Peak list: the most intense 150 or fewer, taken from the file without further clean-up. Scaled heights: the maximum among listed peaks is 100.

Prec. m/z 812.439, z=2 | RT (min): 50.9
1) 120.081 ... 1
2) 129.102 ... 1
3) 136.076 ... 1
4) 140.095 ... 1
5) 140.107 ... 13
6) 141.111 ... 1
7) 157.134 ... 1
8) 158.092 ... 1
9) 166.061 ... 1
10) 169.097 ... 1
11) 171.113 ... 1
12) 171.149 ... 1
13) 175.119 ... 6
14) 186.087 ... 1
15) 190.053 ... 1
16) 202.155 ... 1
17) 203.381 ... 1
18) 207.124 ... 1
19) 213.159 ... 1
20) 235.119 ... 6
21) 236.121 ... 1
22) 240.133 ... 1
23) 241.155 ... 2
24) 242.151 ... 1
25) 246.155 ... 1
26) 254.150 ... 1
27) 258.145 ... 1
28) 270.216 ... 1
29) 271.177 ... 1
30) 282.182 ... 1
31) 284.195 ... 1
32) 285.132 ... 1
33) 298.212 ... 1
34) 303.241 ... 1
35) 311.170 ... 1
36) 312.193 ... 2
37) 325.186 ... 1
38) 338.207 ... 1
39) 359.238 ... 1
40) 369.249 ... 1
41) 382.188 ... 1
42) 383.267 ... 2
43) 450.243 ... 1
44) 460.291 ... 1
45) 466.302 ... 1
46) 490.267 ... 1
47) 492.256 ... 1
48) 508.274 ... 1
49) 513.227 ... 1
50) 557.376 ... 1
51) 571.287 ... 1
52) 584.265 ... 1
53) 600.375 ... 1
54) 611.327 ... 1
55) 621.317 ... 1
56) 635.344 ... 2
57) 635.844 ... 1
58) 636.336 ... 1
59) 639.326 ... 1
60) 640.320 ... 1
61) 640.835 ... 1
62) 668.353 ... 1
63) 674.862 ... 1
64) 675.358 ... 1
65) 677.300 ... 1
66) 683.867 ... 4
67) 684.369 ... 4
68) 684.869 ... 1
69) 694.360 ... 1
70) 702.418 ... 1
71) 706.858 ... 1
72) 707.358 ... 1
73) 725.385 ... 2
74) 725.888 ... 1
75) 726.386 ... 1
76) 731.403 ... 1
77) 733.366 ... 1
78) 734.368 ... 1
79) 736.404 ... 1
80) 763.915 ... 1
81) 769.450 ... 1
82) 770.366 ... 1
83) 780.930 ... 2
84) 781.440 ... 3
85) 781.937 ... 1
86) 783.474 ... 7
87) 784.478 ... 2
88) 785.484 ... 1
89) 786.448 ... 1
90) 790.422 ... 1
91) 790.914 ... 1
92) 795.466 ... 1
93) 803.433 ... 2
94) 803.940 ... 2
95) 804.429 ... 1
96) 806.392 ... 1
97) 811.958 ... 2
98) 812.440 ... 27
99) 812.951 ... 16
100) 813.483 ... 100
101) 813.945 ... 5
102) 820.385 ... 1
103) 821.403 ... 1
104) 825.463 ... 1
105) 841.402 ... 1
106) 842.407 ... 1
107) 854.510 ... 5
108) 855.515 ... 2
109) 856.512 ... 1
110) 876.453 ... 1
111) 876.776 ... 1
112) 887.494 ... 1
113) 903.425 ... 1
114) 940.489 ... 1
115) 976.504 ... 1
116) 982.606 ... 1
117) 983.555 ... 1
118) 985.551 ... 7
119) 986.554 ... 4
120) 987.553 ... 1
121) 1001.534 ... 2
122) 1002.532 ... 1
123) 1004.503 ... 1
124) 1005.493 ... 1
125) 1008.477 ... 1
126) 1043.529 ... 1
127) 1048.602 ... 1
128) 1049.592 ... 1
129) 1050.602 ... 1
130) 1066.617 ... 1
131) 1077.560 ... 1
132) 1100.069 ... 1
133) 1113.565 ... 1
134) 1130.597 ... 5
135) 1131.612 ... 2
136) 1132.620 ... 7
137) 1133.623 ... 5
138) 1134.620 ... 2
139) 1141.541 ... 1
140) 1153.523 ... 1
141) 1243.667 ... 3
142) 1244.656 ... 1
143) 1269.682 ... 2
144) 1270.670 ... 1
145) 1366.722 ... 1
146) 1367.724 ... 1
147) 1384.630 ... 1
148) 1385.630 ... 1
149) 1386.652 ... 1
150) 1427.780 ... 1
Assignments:
175.119: y1 +R
359.238: y2 +K[Propionyl]
557.376: y4 +VV
783.474: y6 +PE
854.510: y7 +A
985.551: y8 +M
1132.620: y9 +F
1269.682: y10 +H
635.344: y10++
1366.722: y11 +P
683.867: y11++
258.145: b3 +VGT
492.256: b5 +PH
639.326: b6 +F
770.366: b7 +M
841.402: b8 +A
725.385: b13++
158.092: y1-NH3
674.862: y11-H2O++
240.133: b3-H2O
621.317: b6-H2O
129.102: a2
611.327: a6
803.433: prec-H2O++
812.440: prec++
382.188: int. PHF
383.267: int. VVK[Propionyl]
513.227: int. PHFM
584.265: int. PHFMA
120.081: imm. F
635.844: y10++ 13C
675.358: y11-H2O++ 13C
684.369: y11++ 13C
684.869: y11++ 13C2
725.888: b13++ 13C
726.386: b13++ 13C2
784.478: y6 13C
785.484: y6 13C2
803.940: prec-H2O++ 13C
842.407: b8 13C
855.515: y7 13C
856.512: y7 13C2
986.554: y8 13C
987.553: y8 13C2
1133.623: y9 13C
1134.620: y9 13C2
1367.724: y11 13C
Sequence: VGTPHFMAPEVVK[Propionyl]R (90%)
Modified residues: propionylation on K13
Bond coverage: 9 of 13
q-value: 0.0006
Protein: Peripheral plasma membrane protein CASK (CASK, O14936)
Species: Homo sapiens
Order taken from the database: V1-T3, P9-E10

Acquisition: Taxonomy: Homo sapiens. Sample details: strain: U2OS; material: cells (histone gel bands from total extract). enzyme=trypsin. Instrument = Q Exactive HF; fragmentation = HCD.